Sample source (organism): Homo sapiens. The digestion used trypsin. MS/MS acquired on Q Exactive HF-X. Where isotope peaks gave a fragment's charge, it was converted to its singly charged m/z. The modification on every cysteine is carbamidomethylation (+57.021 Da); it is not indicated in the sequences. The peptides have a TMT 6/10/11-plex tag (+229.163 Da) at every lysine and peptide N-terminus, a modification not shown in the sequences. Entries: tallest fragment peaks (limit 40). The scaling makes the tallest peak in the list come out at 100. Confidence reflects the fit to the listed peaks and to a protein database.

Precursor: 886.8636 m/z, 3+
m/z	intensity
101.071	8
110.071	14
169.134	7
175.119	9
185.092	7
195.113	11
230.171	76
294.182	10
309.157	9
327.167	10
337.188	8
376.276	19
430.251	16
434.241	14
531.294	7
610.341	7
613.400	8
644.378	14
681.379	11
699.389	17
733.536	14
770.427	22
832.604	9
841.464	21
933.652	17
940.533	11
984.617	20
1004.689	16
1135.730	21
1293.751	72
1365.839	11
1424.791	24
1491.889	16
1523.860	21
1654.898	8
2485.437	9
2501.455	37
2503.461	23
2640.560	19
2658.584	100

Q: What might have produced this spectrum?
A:
#1 LNRLPAAGVGDMVMATVKK, 0.99

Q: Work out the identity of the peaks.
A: 2658.58 (prec+) | 230.17 (tag ion) | 1293.75 (b11+) | 1424.79 (b12+) | 1135.73 (y6+) | 1523.86 (b13+) | 376.28 (y1+) | 933.65 (y4+) | 1004.69 (y5+) | 733.54 (y2+) | 1365.84 (y8+) | 832.60 (y3+) | 1654.90 (b14+) | 613.40 (b3+)

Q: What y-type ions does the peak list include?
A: y1, y2, y3, y4, y5, y6 and y8.

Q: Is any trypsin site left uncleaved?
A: The peptide has 2, after R3 and K18.